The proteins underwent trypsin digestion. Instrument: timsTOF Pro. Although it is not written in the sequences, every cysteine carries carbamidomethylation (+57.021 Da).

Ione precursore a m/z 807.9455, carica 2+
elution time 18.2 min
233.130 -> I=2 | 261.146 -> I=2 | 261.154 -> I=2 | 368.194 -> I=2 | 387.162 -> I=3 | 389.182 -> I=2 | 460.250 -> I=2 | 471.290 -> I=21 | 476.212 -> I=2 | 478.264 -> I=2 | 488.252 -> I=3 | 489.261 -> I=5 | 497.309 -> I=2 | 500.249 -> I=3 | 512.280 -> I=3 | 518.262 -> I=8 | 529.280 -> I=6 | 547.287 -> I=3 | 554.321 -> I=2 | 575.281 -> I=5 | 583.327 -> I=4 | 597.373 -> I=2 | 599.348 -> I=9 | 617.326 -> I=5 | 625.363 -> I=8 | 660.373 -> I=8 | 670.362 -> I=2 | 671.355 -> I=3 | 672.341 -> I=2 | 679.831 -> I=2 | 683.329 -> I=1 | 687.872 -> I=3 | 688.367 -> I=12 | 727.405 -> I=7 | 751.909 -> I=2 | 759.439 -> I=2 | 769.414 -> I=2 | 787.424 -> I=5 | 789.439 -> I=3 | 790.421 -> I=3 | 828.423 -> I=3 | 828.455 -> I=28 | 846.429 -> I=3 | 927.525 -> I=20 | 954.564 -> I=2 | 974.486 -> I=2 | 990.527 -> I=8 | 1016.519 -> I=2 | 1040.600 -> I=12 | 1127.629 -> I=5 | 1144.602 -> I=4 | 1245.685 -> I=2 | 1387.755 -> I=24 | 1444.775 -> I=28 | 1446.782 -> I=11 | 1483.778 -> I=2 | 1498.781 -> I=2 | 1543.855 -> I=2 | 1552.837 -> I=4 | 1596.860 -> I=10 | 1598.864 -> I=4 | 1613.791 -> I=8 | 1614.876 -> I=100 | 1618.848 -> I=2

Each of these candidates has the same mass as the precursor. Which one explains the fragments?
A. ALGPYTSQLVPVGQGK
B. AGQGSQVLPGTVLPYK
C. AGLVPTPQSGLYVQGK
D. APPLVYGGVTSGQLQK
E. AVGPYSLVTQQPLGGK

Which one? E, AVGPYSLVTQQPLGGK. The matched b and y ions number 2 for A, 1 for B, 1 for C, 3 for D and 16 for E.

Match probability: 99%
Explained peaks: [(261.154, "y3"), (460.250, "a5"), (471.290, "y5"), (488.252, "b5"), (547.287, "a6"), (575.281, "b6"), (599.348, "y6"), (660.373, "a7"), (670.362, "b7-H2O"), (688.367, "b7"), (727.405, "y7"), (759.439, "a8"), (769.414, "b8-H2O"), (787.424, "b8"), (828.455, "y8"), (927.525, "y9"), (1040.600, "y10"), (1127.629, "y11"), (1144.602, "b11"), (1387.755, "y13"), (1444.775, "y14"), (1543.855, "y15"), (1614.876, "p")]